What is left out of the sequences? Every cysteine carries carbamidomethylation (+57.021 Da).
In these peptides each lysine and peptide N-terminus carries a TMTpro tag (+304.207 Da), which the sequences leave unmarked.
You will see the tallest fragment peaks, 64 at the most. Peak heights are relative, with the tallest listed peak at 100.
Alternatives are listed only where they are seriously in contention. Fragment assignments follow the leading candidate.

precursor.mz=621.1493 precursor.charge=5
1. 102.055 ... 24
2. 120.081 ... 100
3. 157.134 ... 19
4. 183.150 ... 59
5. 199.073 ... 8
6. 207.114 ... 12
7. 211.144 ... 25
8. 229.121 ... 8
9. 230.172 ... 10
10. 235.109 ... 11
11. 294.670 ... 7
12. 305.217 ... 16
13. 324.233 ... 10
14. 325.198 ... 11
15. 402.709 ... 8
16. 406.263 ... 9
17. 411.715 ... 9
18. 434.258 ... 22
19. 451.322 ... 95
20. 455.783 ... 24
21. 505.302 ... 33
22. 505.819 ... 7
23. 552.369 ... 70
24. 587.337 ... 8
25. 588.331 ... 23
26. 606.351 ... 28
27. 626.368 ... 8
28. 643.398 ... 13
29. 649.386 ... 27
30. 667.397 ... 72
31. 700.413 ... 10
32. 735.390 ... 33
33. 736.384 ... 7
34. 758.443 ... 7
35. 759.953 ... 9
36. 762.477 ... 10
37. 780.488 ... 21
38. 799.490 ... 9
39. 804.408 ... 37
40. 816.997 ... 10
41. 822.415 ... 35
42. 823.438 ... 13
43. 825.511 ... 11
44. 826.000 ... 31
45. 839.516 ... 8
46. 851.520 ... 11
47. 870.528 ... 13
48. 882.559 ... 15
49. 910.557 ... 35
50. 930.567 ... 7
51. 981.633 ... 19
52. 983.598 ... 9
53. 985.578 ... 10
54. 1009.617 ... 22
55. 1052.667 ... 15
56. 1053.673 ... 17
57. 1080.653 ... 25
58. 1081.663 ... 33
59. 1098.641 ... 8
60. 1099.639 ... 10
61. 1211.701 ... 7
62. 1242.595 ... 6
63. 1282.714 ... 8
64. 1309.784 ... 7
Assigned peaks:
  451.322 y1 +K
  552.369 y2 +T
  667.397 y3 +D
  780.488 y4 +L
  851.520 y5 +A
  825.511 y12²⁺
  930.567 y14²⁺ +PI
  434.258 b1 +E
  505.302 b2 +A
  606.351 b3 +T
  735.390 b4 +E
  822.415 b5 +S
  1242.595 b9
  649.386 y3-H2O
  325.198 y3-H2O²⁺
  762.477 y4-H2O
  759.953 y11-H2O²⁺
  816.997 y12-NH3²⁺
  588.331 b3-H2O
  804.408 b5-H2O
  406.263 a1
  183.150 internal PI-CO
  207.114 internal SF-CO
  211.144 internal PI
  229.121 internal LD
  235.109 internal SF
  643.398 internal PILYR
  102.055 immonium E
  120.081 immonium F
  305.217 whole tag
Assignment: EATESFASDPILYRPVAVALDTK (confidence 99%)
PTMs: only the fixed ones | Elemental formula: C128[13C]14H227N29[15N]4O43 | Precursor error: +5.1 ppm | Backbone bonds with an ion: 12 of 22 | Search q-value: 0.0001 | Protein match: Pyruvate kinase PKM (Pkm, P52480) | Protein's organism: Mus musculus | Stretches of unproven order: F6-D9, P10-I11, L12-V18

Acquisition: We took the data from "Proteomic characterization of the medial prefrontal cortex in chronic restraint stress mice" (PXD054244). The sample material stems from Mus musculus. Recorded for this sample: material: medial prefrontal cortex. Peptides were generated by digestion with trypsin. The measurements were made on Orbitrap Fusion Lumos.